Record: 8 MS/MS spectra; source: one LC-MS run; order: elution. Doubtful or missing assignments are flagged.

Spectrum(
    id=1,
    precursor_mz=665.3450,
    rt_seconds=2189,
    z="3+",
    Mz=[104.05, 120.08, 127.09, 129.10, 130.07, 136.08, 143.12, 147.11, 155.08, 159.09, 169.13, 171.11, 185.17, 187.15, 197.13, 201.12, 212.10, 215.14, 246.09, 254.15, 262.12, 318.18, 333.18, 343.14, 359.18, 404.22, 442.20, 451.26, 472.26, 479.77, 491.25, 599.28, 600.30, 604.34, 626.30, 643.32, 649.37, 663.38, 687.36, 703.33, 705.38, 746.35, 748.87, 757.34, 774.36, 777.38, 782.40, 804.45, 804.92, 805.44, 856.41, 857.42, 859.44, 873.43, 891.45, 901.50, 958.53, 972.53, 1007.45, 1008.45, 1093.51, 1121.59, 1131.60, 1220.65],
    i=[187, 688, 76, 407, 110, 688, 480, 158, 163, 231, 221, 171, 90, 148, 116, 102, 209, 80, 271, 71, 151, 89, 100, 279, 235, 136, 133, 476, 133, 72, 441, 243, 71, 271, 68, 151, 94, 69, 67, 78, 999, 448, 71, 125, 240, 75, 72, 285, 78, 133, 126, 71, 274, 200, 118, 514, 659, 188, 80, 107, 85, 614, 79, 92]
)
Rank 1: GIFNPNMVYGPVTISAGEK (confidence 0.99)
Modifications: none
Neutral mass: 1993.013 Da
Ion assignments: 104.05 [imm(M)]; 120.08 [imm(F)]; 127.09 [internal GP-CO]; 129.10 [y(1)-H2O]; 136.08 [imm(Y)]; 143.12 [a(2)]; 147.11 [y(1)]; 155.08 [internal GP]; 169.13 [internal PV-CO]; 171.11 [b(2)]; 187.15 [internal TI-CO]; 197.13 [internal PV]; 201.12 [internal VT]; 212.10 [internal NP]; 215.14 [internal TI]; 246.09 [internal NM]; 254.15 [internal GPV]; 262.12 [internal FN]; 318.18 [b(3)]; 333.18 [y(3)]; 343.14 [internal PNM]; 359.18 [internal FNP]; 404.22 [y(4)]; 451.26 [y(9)^2+]; 472.26 [internal IFNP]; 479.77 [y(10)^2+]; 491.25 [y(5)]; 626.30 [b(6)-NH3]; 643.32 [b(6)]; 687.36 [y(7)-H2O]; 705.38 [y(7)]; 757.34 [b(7)-NH3]; 774.36 [b(7)]; 804.45 [y(8)]; 856.41 [b(8)-NH3]; 873.43 [b(8)]; 901.50 [y(9)]; 958.53 [y(10)]; 1093.51 [b(10)]; 1121.59 [y(11)]; 1220.65 [y(12)]

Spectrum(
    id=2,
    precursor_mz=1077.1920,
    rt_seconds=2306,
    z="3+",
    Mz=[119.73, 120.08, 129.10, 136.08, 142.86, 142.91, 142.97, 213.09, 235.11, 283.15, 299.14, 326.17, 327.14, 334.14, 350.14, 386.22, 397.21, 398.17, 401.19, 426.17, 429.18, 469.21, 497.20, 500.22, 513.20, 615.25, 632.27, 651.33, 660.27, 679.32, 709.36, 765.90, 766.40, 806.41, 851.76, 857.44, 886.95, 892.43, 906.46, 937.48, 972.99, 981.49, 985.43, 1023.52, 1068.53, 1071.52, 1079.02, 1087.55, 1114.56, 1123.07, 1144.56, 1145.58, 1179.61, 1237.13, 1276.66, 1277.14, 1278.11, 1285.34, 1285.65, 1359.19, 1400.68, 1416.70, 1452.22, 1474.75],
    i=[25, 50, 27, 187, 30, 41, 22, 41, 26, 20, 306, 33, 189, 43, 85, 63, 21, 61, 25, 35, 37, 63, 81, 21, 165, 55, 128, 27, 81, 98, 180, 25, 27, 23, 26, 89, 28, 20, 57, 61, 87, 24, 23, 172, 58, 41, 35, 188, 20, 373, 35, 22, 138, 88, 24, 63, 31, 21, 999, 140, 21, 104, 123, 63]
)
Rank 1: YYADFPDIAQTATNQIPFYRGNPAEGGPR (confidence 0.99)
Modifications: none
Neutral mass: 3228.554 Da
Ion assignments: 120.08 [imm(F)]; 136.08 [imm(Y)]; 213.09 [internal PD]; 235.11 [internal YA]; 299.14 [a(2)]; 326.17 [internal PDI]; 327.14 [b(2)]; 334.14 [internal ADF]; 350.14 [internal YAD]; 386.22 [y(4)]; 397.21 [internal PDIA]; 398.17 [b(3)]; 497.20 [internal YADF]; 513.20 [b(4)]; 632.27 [a(5)]; 660.27 [b(5)]; 709.36 [y(13)^2+]; 765.90 [y(14)^2+]; 766.40 [y(14)^2+ iso1]; 886.95 [y(16)^2+]; 937.48 [y(17)^2+]; 972.99 [y(18)^2+]; 985.43 [b(8)]; 1023.52 [y(19)^2+]; 1071.52 [parent-NH3^3+]; 1087.55 [y(20)^2+]; 1114.56 [y(21)-NH3^2+]; 1123.07 [y(21)^2+]; 1179.61 [y(22)^2+]; 1237.13 [y(23)^2+]; 1277.14 [y(24)-NH3^2+]; 1285.65 [y(24)^2+]; 1359.19 [y(25)^2+]; 1400.68 [y(13)-NH3]; 1416.70 [y(26)^2+]; 1452.22 [y(27)^2+]

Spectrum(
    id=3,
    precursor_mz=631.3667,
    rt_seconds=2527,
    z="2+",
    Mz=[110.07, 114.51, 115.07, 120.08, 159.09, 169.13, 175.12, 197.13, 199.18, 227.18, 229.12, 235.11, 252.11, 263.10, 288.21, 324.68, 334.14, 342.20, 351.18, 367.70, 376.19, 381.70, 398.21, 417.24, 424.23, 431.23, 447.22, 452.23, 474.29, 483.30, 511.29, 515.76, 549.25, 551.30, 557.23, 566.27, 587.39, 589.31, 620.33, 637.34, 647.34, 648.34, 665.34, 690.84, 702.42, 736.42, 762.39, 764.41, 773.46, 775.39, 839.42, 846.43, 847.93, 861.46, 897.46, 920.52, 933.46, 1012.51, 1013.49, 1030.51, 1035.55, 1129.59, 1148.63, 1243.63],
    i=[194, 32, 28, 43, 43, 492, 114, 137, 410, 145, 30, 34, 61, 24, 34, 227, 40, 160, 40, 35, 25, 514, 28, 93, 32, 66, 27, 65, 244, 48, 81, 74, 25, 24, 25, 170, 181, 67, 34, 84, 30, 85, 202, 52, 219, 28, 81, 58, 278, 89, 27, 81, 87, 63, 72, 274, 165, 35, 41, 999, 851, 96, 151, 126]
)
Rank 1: ILDFADISVLR (confidence 0.99)
Modifications: none
Neutral mass: 1260.719 Da
Ion assignments: 120.08 [imm(F)]; 175.12 [y(1)]; 199.18 [a(2)]; 227.18 [b(2)]; 288.21 [y(2)]; 334.14 [internal DFA]; 342.20 [b(3)]; 376.19 [internal LDF]; 447.22 [internal LDFA]; 587.39 [y(5)]; 702.42 [y(6)]; 773.46 [y(7)]; 920.52 [y(8)]; 1035.55 [y(9)]; 1148.63 [y(10)]

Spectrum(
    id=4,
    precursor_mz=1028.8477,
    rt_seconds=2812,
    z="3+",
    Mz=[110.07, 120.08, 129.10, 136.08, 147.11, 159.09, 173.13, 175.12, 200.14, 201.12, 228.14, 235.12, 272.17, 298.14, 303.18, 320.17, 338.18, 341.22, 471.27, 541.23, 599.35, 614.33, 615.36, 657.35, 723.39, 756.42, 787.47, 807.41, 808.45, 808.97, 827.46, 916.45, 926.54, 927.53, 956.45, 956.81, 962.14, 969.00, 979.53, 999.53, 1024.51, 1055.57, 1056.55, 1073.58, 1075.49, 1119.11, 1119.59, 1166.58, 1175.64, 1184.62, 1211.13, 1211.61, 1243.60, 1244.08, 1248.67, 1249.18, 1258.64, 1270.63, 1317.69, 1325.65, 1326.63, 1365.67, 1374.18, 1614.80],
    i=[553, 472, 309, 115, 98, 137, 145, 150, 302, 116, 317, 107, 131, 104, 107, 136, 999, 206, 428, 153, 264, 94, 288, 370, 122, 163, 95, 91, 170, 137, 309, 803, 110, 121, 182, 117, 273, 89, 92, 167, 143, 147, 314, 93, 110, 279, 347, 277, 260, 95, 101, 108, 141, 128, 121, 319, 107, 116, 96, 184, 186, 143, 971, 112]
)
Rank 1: TVHPPLEEMDFVEDYARDLVEPLNGAK (confidence 0.90)
Modifications: none
Neutral mass: 3083.521 Da
Ion assignments: 110.07 [imm(H)]; 120.08 [imm(F)]; 129.10 [y(1)-H2O]; 136.08 [imm(Y)]; 147.11 [y(1)]; 173.13 [a(2)]; 200.14 [y(2)-H2O]; 201.12 [b(2)]; 320.17 [b(3)-H2O]; 338.18 [b(3)]; 599.35 [y(6)]; 723.39 [y(13)^2+]; 756.42 [b(7)-H2O]; 827.46 [y(8)]; 916.45 [y(24)^3+]; 962.14 [y(25)^3+]; 1055.57 [y(10)]; 1243.60 [b(21)^2+]; 1325.65 [y(23)^2+]; 1365.67 [y(24)-NH3^2+]; 1374.18 [y(24)^2+]
Another precursor seems to contribute: NLIFGANYLQSHILHFYHLSAQDFVQGPDTAPFVPR/4 at m/z 1029.03, with 175.12 [y(1)]; 228.14 [b(2)]; 272.17 [y(2)]; 341.22 [b(3)]; 615.36 [y(5)]; 999.53 [y(9)]; 1056.55 [y(10)]; 1184.62 [y(11)]

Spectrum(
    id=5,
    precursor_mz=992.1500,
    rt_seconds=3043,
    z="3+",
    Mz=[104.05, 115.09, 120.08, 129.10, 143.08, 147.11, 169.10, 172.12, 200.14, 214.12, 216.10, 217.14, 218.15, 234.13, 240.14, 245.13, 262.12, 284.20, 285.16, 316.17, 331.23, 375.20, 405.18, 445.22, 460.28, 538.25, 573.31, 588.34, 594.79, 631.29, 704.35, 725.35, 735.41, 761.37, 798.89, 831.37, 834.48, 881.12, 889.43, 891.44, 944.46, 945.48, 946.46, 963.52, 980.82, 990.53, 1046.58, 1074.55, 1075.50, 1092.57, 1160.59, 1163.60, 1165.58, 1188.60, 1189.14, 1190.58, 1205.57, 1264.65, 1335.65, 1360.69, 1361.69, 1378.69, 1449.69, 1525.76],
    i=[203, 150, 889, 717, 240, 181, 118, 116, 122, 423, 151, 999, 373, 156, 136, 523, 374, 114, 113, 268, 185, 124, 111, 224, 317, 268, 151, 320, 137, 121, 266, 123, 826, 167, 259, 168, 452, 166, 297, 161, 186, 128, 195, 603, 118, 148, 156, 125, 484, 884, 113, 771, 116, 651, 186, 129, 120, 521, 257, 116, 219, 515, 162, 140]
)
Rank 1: MLAEKMGQGELFNFNTAEEVFQEIAK (confidence 0.99)
Modifications: none
Neutral mass: 2973.428 Da
Ion assignments: 104.05 [imm(M)]; 120.08 [imm(F)]; 129.10 [y(1)-H2O]; 147.11 [y(1)]; 200.14 [y(2)-H2O]; 216.10 [internal NT]; 217.14 [a(2)]; 218.15 [y(2)]; 234.13 [internal FN-CO]; 245.13 [b(2)]; 262.12 [internal FN]; 316.17 [b(3)]; 331.23 [y(3)]; 375.20 [internal LFN]; 405.18 [internal FQE]; 445.22 [b(4)]; 460.28 [y(4)]; 538.25 [b(10)^2+]; 573.31 [b(5)]; 588.34 [y(5)]; 594.79 [b(11)^2+]; 704.35 [b(6)]; 725.35 [b(13)^2+]; 735.41 [y(6)]; 761.37 [b(7)]; 798.89 [b(14)^2+]; 834.48 [y(7)]; 889.43 [b(8)]; 946.46 [b(9)]; 963.52 [y(8)]; 1074.55 [y(9)-H2O]; 1075.50 [b(10)]; 1092.57 [y(9)]; 1160.59 [a(11)]; 1163.60 [y(10)]; 1188.60 [b(11)]; 1264.65 [y(11)]; 1335.65 [b(12)]; 1360.69 [y(12)-H2O]; 1361.69 [y(12)-NH3]; 1378.69 [y(12)]; 1449.69 [b(13)]; 1525.76 [y(13)]

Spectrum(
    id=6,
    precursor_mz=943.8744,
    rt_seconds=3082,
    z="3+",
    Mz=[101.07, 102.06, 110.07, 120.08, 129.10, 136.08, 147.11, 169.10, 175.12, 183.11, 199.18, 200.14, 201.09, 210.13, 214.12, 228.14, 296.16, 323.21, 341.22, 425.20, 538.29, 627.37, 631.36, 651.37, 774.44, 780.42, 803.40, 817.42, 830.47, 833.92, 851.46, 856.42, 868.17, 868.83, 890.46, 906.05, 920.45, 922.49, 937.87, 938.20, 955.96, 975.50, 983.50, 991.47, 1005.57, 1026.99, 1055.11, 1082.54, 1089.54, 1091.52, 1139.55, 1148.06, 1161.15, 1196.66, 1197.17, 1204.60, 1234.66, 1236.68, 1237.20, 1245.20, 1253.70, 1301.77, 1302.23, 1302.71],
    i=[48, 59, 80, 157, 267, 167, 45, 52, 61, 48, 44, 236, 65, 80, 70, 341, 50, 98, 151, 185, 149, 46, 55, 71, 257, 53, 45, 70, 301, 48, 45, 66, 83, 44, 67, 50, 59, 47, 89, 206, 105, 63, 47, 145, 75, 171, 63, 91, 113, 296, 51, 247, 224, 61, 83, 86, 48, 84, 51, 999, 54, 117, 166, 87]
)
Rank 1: QVIPAPDVAEKLLSDTLREVIQPAAR (confidence 0.90)
Modifications: none
Neutral mass: 2828.601 Da
Ion assignments: 101.07 [a(1)]; 102.06 [imm(E)]; 175.12 [y(1)]; 200.14 [a(2)]; 210.13 [b(2)-H2O]; 228.14 [b(2)]; 323.21 [b(3)-H2O]; 341.22 [b(3)]; 627.37 [y(11)^2+]; 631.36 [b(12)^2+]; 780.42 [b(15)-NH3^2+]; 937.87 [parent-H2O^3+]; 938.20 [parent-NH3^3+]; 1005.57 [y(18)^2+]; 1055.11 [y(19)^2+]; 1161.15 [y(21)^2+]; 1196.66 [y(22)^2+]; 1236.68 [y(23)-NH3^2+]; 1245.20 [y(23)^2+]

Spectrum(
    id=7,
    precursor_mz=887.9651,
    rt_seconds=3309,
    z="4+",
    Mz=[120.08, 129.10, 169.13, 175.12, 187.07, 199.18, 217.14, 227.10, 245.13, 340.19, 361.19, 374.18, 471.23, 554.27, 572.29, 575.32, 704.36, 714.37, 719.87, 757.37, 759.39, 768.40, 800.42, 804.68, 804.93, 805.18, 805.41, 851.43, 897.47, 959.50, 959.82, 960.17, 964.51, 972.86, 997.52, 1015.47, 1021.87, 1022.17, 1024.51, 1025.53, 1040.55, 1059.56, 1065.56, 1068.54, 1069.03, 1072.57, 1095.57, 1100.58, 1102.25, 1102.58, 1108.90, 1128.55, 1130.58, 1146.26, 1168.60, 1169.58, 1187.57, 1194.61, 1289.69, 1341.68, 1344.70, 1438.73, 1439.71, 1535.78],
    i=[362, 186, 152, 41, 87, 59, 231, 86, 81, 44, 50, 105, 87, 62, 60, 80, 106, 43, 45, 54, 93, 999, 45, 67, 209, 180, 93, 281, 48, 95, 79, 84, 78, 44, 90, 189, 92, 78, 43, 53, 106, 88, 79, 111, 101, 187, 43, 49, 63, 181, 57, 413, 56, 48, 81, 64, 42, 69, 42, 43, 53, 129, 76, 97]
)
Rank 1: EGFPEIAEVLKSIAFEEAEHASKFVEMNGVIK (confidence 0.60); alternatively something else (confidence 0.40)
Neutral mass: 3547.831 Da
Ion assignments: 120.08 [imm(F)]; 129.10 [y(1)-H2O]; 187.07 [b(2)]; 959.50 [y(26)^3+]; 1024.51 [y(18)-NH3^2+]; 1068.54 [y(19)^2+]; 1072.57 [y(29)^3+]; 1168.60 [y(21)^2+]; 1438.73 [y(26)^2+]
Another precursor seems to contribute: KWWAAADGELPPFETLFETLEGR/3 at m/z 888.45, with 175.12 [y(1)]; 361.19 [y(3)]; 575.32 [y(5)]; 704.36 [y(6)]; 851.43 [y(7)]; 1015.47 [b(9)]; 1065.56 [y(9)]; 1128.55 [b(10)]; 1194.61 [y(10)]; 1341.68 [y(11)]; 1535.78 [y(13)]

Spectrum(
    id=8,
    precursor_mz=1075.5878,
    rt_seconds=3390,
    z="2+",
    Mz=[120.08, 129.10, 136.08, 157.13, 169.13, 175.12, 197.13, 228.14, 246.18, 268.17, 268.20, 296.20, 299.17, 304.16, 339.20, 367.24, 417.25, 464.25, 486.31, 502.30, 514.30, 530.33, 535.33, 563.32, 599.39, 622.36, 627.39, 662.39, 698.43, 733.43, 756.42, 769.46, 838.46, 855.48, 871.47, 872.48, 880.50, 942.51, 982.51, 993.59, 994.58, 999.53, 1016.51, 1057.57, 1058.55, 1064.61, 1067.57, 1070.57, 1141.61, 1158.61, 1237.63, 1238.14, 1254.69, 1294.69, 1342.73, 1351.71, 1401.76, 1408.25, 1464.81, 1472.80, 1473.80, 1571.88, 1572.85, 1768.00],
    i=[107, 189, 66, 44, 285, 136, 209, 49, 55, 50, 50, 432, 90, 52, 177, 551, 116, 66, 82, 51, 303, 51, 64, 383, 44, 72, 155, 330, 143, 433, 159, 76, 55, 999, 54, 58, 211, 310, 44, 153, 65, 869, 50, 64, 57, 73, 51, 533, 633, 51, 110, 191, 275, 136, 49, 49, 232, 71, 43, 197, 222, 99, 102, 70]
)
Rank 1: [Gln->pyro-Glu]-QAAIP[Oxidation]VVAFIAAGSPPMILER (confidence 0.90)
Modifications: cyclisation to pyroglutamate on the N-terminus and oxidation on P5
Neutral mass: 2149.161 Da
Ion assignments: 120.08 [imm(F)]; 175.12 [y(1)]; 304.16 [y(2)]; 417.25 [y(3)]; 530.33 [y(4)]; 838.46 [y(7)-NH3]; 855.48 [y(7)]; 942.51 [y(8)]; 982.51 [y(9)-NH3]; 999.53 [y(9)]; 1070.57 [y(10)]; 1141.61 [y(11)]; 1254.69 [y(12)]; 1401.76 [y(13)]; 1472.80 [y(14)]; 1473.80 [y(14) iso1]; 1571.88 [y(15)]

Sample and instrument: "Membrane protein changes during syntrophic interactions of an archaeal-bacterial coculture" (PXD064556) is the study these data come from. Organisms in this study: Nitratidesulfovibrio vulgaris str. Hildenborough and Methanococcus maripaludis S2. Proteins were digested with trypsin. The mass spectrometer used was Orbitrap Exploris 480, with HCD as the fragmentation method.